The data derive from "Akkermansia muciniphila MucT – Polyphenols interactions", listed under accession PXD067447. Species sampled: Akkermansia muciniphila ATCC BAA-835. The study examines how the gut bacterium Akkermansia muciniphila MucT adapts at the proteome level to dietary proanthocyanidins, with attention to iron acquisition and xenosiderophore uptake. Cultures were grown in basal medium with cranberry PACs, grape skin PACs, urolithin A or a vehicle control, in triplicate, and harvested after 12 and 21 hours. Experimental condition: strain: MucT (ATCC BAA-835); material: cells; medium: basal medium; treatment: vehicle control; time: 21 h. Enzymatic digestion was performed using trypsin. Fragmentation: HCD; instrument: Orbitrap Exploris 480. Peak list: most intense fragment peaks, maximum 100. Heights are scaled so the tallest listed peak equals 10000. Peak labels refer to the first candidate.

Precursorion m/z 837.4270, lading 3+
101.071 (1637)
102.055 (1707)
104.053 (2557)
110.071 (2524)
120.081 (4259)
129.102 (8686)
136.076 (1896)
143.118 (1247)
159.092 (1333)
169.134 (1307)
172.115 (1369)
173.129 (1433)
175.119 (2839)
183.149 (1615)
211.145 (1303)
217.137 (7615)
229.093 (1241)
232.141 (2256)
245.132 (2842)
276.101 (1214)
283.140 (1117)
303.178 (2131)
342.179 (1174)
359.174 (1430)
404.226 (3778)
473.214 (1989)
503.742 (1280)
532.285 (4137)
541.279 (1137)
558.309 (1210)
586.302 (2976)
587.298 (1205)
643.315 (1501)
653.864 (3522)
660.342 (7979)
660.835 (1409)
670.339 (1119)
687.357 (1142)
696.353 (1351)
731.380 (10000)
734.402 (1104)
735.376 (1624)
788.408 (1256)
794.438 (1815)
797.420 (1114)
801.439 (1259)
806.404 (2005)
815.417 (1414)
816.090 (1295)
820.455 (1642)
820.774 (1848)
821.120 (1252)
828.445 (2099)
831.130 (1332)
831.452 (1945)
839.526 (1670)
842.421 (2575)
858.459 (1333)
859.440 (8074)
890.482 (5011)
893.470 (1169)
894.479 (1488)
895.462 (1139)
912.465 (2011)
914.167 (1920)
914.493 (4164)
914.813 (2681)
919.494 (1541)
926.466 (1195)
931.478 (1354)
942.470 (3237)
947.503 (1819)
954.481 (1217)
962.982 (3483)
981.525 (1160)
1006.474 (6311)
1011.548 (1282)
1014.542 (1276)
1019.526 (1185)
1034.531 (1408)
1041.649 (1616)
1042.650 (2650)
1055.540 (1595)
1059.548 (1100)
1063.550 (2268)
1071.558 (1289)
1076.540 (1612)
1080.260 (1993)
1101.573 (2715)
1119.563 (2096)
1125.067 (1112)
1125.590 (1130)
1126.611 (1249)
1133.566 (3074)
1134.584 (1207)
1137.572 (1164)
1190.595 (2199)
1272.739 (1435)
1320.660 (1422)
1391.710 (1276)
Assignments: y7 731.380, y8 859.440, y6 660.342, a2 217.137, y9 1006.474, imm. F 120.081, y5 532.285, y4 404.226, y17^2+ 962.982, y9-64 942.470, y20^2+ 1133.566, b5 586.302, b2 245.132, y1 175.119, y20-64^2+ 1101.573, y8-17 842.421, imm. M 104.053, y2 232.141, y11 1190.595, y3 303.178, y10 1119.563, y16^2+ 912.465, b4 473.214, imm. E 102.055, imm. Q 101.071, y19^2+ 1076.540, y6-17 643.315, b3 359.174, b11 1320.660, b11^2+ 660.835, b12^2+ 696.353, precursor-64^3+ 816.090, y9^2+ 503.742, b12 1391.710, int NN 229.093, int M[+15.9949]Q 276.101, a5 558.309, y18^2+ 1019.526, int LNN 342.179, b6 687.357
Likeliest peptide: MLNNLTTKFQEALM[+15.9949]QAQQTAGR
Estimated probability: 90%
Calculated monoisotopic mass: 2509.2417 Da
Error: +6.9 ppm
Taxon: Akkermansia muciniphila
Precursor neutral mass: 2509.259 Da
Residues the ladder does not order: M1-L2, T7-E11